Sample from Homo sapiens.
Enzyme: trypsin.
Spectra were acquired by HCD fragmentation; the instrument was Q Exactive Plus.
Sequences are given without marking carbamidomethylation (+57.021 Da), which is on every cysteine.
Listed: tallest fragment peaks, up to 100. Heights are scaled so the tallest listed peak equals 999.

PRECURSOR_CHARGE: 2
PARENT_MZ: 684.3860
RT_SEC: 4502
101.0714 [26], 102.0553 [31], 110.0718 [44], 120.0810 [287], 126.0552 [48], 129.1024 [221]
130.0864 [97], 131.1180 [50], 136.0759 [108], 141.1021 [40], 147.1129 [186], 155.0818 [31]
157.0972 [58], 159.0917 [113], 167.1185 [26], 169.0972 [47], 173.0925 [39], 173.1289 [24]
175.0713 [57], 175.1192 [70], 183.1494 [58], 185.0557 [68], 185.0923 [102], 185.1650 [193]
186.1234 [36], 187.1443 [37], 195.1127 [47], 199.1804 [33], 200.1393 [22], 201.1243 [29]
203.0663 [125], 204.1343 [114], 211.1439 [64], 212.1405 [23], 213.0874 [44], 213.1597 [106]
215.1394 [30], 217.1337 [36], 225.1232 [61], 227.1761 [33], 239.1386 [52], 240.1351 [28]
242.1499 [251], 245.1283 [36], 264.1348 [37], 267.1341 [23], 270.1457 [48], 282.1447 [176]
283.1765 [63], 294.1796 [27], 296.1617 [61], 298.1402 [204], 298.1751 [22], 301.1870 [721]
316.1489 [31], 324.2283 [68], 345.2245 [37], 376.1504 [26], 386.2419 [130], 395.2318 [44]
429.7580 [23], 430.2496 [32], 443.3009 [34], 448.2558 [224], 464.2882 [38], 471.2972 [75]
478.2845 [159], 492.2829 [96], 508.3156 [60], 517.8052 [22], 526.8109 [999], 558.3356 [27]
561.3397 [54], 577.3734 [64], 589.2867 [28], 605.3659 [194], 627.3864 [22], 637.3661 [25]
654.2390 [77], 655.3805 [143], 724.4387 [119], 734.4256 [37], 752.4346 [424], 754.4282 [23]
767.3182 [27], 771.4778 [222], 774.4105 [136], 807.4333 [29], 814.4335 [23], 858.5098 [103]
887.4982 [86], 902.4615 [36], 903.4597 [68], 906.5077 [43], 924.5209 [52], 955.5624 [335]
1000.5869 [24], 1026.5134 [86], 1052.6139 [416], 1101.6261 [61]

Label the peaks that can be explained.
y1 +K at 147.1129, y2 +G at 204.1343, y3 +P at 301.1870, y4 +F at 448.2558, y5 +L at 561.3397, y7 +PL at 771.4778, y7²⁺ at 386.2419, y8 +S at 858.5098, y8²⁺ at 429.7580, y9 +P at 955.5624, y9²⁺ at 478.2845, y10 +P at 1052.6139, y10²⁺ at 526.8109, b2 +DS at 203.0663, b3 +L at 316.1489, y1-H2O at 129.1024, y1-NH3 at 130.0864, y2-H2O at 186.1234, y3-H2O at 283.1765, y10-H2O²⁺ at 517.8052, b2-H2O at 185.0557, b3-H2O at 298.1402, a2 at 175.0713, int PG at 155.0818, int PS-CO at 157.0972, int PP-CO at 167.1185, int SL-CO at 173.1289, int LP-CO at 183.1494, int PS at 185.0923, int PP at 195.1127, int LL-CO at 199.1804, int SL at 201.1243, int LP at 211.1439, int FP-CO at 217.1337, int LL at 227.1761, int FP at 245.1283, int PPS-H2O at 264.1348, int PPS at 282.1447, int SLP at 298.1751, int PLL at 324.2283, int SLPP at 395.2318, int PLLF at 471.2972, int PPSPL at 492.2829, int PSPLL at 508.3156, int PPSPLL at 605.3659, int PSPLLF at 655.3805, Imm-F at 120.0810

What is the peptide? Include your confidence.
DSLPPSPLLFPGK - fairly high, 90%

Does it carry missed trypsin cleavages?
No.

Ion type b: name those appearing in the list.
b2 and b3.